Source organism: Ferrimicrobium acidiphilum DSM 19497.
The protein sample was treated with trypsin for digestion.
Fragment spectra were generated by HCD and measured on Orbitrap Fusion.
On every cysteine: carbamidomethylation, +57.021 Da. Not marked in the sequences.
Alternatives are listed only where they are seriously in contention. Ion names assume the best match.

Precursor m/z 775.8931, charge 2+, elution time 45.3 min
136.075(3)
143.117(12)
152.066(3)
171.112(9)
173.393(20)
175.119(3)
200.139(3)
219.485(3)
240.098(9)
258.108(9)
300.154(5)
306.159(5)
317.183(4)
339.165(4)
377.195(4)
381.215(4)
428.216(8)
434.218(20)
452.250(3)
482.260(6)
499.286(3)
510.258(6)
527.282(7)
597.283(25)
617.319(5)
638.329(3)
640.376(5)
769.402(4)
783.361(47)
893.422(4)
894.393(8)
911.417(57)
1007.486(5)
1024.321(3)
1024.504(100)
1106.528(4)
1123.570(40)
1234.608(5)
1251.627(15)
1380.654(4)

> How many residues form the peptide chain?
13 amino acid residues.

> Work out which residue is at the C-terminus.
Arginine [R].

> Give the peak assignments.
y8 at 1024.504; y7 at 911.417; y6 at 783.361; y9 at 1123.570; y5 at 597.283; y4 at 434.218; y10 at 1251.627; a2 at 143.117; int. EQ-H2O at 240.098; b2 at 171.112; int. EQ at 258.108; b4 at 428.216; y7-NH3 at 894.393; b5 at 527.282; b5-NH3 at 510.258; b6 at 640.376; y8-NH3 at 1007.486; b3 at 300.154; y10-NH3 at 1234.608; y2 at 306.159; y11 at 1380.654; y9-NH3 at 1106.528; y3 at 377.195; y1 at 175.119; a5 at 499.286; immonium Y at 136.075

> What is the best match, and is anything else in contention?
{"GLEQVLQWYGAMR": "99%"}

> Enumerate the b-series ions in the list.
b2, b3, b4, b5 and b6.

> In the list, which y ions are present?
y1, y2, y3, y4, y5, y6, y7, y8, y9, y10 and y11.

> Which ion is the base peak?
Ion y8 is the peak at m/z 1024.504: the last 8 residues (LQWYGAMR), charge 1+.

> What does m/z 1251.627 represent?
You are looking at y10 at m/z 1251.627, which corresponds to the last 10 residues (QVLQWYGAMR), charge 1+.